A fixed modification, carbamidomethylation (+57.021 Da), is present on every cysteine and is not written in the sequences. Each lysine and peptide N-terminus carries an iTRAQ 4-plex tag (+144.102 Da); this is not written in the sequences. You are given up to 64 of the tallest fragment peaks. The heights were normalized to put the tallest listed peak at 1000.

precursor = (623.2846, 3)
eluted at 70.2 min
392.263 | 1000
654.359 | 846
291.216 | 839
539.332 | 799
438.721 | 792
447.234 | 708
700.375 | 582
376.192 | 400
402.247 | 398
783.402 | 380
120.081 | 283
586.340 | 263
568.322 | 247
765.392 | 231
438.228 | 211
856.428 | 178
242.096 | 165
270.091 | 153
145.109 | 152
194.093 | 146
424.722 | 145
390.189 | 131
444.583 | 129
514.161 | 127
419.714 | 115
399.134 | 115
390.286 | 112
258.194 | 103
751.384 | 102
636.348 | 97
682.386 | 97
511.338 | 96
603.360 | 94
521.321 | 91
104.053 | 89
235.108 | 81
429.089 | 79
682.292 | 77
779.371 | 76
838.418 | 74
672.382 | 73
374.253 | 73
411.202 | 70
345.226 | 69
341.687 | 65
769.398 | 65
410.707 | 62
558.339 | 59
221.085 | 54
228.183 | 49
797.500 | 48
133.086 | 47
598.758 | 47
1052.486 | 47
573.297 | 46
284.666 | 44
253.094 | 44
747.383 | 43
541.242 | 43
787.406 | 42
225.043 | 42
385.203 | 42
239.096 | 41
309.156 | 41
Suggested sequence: LSGPSNSS(+79.97)MEDFTK
Probability: 65%
Not ruled out: LSGPSNS(+79.97)SMEDFTK, 30%; LSGPS(+79.97)NSSMEDFTK, 5%
Protein: Ras GTPase-activating protein nGAP (RASAL2, Q9UJF2)
Species: Homo sapiens
Marked peaks, assuming the first:
392.263,y2
654.359,y4
291.216,y1
539.332,y3
700.375,b6
402.247,b3
783.402,y5
120.081,imm F
568.322,b5-H2O
765.392,y5-H2O
856.428,b8-H3PO4
145.109,intact tag
258.194,b1
636.348,y4-H2O
521.321,y3-H2O
104.053,imm M
672.382,a6
374.253,a3
345.226,b2
769.398,b7-H2O
787.406,b7

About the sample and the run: The sample was taken from Homo sapiens. Experimental condition: strain: HCT116; material: cells; extract: IMAC phosphopeptide enrichment; itraq mix: metastatic clone (116, 117) and non-metastatic parent clone (114, 115). Digestion protease: trypsin. Instrument: LTQ Orbitrap Velos.